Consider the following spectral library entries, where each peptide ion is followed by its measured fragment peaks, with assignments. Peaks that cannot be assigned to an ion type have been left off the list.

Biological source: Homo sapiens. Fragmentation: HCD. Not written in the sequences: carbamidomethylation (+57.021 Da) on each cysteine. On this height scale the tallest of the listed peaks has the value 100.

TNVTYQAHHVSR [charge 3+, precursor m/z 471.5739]
1. mass 110.072; rel 8; label immonium H
2. mass 136.076; rel 29; label immonium Y
3. mass 175.120; rel 18; label y1
4. mass 188.104; rel 6; label a2
5. mass 199.072; rel 8; label b2-NH3
6. mass 216.099; rel 92; label b2
7. mass 237.124; rel 28; label int(TY-CO)
8. mass 262.152; rel 17; label y2
9. mass 265.118; rel 5; label int(TY)
10. mass 292.131; rel 16; label int(YQ)
11. mass 318.173; rel 6; label y5^2+
12. mass 361.220; rel 22; label y3
13. mass 393.176; rel 7; label int(TYQ)
14. mass 408.715; rel 18; label y7-H2O^2+
15. mass 409.212; rel 24; label y7-NH3^2+
16. mass 417.718; rel 7; label y7^2+
17. mass 498.280; rel 50; label y4
18. mass 499.252; rel 72; label y8^2+
19. mass 540.775; rel 5; label y9-H2O^2+
20. mass 549.779; rel 100; label y9^2+
21. mass 590.303; rel 7; label y10-H2O^2+
22. mass 599.312; rel 60; label y10^2+
23. mass 635.339; rel 34; label y5
24. mass 647.816; rel 6; label y11-NH3^2+
25. mass 706.375; rel 52; label y6
26. mass 834.430; rel 23; label y7
27. mass 997.501; rel 7; label y8
28. mass 998.506; rel 8; label y8 iso1
Reliability: high, 99%